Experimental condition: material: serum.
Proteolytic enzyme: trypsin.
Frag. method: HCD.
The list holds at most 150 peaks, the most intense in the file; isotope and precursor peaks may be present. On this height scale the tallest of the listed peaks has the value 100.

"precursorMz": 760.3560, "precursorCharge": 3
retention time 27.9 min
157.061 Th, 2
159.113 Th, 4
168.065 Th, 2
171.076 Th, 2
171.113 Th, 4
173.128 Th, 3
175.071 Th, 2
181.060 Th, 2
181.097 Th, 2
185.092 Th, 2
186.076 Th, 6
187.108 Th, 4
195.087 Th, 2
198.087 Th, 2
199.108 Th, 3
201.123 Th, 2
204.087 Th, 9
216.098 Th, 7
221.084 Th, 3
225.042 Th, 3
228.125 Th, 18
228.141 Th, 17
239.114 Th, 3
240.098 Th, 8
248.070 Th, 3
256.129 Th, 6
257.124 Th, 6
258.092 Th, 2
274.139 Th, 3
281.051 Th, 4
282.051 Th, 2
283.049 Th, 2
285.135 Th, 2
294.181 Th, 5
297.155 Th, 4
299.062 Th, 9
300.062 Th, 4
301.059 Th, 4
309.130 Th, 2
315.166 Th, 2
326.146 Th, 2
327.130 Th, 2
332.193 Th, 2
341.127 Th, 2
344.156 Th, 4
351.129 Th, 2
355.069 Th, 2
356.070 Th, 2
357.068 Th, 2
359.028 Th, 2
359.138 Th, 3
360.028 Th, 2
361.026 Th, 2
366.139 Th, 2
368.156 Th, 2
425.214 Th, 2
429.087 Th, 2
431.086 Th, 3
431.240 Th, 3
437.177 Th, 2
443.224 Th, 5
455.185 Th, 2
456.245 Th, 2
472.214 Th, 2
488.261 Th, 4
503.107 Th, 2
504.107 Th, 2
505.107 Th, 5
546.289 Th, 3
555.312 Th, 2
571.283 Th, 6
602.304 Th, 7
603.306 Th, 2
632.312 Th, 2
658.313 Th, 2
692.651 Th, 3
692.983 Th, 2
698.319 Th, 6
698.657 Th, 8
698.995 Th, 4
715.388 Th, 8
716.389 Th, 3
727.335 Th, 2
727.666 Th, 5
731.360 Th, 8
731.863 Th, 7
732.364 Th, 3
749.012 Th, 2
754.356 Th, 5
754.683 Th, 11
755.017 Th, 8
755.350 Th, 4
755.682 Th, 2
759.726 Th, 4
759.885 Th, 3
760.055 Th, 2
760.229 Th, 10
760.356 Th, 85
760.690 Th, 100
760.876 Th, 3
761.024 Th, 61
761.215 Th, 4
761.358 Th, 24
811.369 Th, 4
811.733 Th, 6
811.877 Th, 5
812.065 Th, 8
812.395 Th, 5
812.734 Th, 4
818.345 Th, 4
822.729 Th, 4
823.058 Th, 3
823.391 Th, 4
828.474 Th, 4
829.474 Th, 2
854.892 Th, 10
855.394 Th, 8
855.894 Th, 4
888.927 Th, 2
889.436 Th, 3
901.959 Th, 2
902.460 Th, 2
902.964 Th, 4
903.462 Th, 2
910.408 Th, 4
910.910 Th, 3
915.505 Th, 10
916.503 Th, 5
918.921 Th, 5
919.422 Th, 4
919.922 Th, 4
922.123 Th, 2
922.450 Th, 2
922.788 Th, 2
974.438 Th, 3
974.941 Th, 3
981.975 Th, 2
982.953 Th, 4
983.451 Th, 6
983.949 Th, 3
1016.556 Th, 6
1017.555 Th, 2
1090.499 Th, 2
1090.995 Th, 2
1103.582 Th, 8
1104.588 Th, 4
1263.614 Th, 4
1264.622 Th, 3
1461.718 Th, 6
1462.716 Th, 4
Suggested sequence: VSQQQSC[Carbamidomethyl]PTC[Carbamidomethyl]STSLLNGHFK 99%
PTMs: carbamidomethylation on C7 and carbamidomethylation on C10
Theoretical neutral mass: 2278.0471 Da
Precursor mass error: -0.4 ppm
Cleavages seen: 17 of 19
Measured neutral mass: 2278.046 Da
Specificity: one end was not made by the enzyme
Residues the ladder does not order: P8-T9, F19-K20
Annotated peaks:
mz,ion
159.113,a2
187.108,b2
294.181,y2
297.155,b3-18
309.130,int(NGH)
315.166,b3
326.146,int(SQQ-18)
341.127,int(C[Carbamidomethyl]PT-18)
344.156,int(SQQ)
359.138,int(C[Carbamidomethyl]PT)
425.214,b4-18
431.240,y3
443.224,b4
472.214,int(SQQQ)
488.261,y4
571.283,b5
602.304,y5
603.306,y5 iso1
632.312,y11(2+)
658.313,b6
698.319,y18(3+)
698.657,y18(3+) iso1
698.995,y18(3+) iso2
715.388,y6
716.389,y6 iso1
727.335,y19(3+)
727.666,y19(3+) iso1
731.360,y13(2+)
731.863,y13(2+) iso1
732.364,y13(2+) iso2
754.356,prec-18(3+)
754.683,prec-17(3+)
755.017,prec-17(3+) iso1
755.350,prec-17(3+) iso2
755.682,prec-17(3+) iso3
760.356,prec(3+)
760.690,prec(3+) iso1
761.024,prec(3+) iso2
761.358,prec(3+) iso3
811.369,y14(2+)
811.877,y14(2+) iso1
818.345,b7
828.474,y7
829.474,y7 iso1
854.892,y15(2+)
855.394,y15(2+) iso1
855.894,y15(2+) iso2
910.408,y16-17(2+)
910.910,y16-17(2+) iso1
915.505,y8
916.503,y8 iso1
918.921,y16(2+)
919.422,y16(2+) iso1
919.922,y16(2+) iso2
974.438,y17-17(2+)
974.941,y17-17(2+) iso1
982.953,y17(2+)
983.451,y17(2+) iso1
983.949,y17(2+) iso2
1016.556,y9
1017.555,y9 iso1
1090.499,y19(2+)
1090.995,y19(2+) iso1
1103.582,y10
1104.588,y10 iso1
1263.614,y11
1264.622,y11 iso1
1461.718,y13
1462.716,y13 iso1